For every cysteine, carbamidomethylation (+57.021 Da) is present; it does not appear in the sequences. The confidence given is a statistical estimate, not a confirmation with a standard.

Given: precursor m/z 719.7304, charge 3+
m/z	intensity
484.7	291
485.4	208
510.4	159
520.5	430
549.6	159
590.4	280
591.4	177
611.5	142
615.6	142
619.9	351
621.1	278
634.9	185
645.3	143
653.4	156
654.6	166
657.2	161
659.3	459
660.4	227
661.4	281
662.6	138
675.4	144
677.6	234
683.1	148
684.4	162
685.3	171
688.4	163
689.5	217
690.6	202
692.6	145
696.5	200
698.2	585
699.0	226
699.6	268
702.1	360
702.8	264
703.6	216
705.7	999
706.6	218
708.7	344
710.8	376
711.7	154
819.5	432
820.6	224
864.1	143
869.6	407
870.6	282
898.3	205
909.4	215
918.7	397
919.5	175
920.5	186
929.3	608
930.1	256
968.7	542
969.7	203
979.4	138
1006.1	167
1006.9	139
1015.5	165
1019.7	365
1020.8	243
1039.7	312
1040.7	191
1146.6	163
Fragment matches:
- 510.4: y9(2+)
- 520.5: b9(2+)
- 590.4: y5
- 659.3: b5
- 660.4: b5+i
- 819.5: y7
- 820.6: y7+i
- 869.6: b7
- 870.6: b7+i
- 898.3: y17(2+)
- 918.7: y8
- 919.5: y8+i
- 968.7: b8
- 969.7: b8+i
- 1006.1: b18(2+)
- 1019.7: y9
- 1020.8: y9+i
- 1039.7: b9
- 1040.7: b9+i
Call: [Carbamyl]-YRPQAPIVAVTVNDSISRK
Conf.: 60%
Runners-up: another sequence or form (40%)
Neutral mass: 2156.169 Da

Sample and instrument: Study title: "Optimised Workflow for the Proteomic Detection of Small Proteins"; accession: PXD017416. The sample derives from Bacillus subtilis subsp. subtilis str. 168. Recorded for this sample: strain: 168 trp+; material: cells; extract: Lys-C digest; method: LTQ Orbitrap Elite, CID. Peptides were fragmented with CID. Fragment tolerance: 0.5 m/z.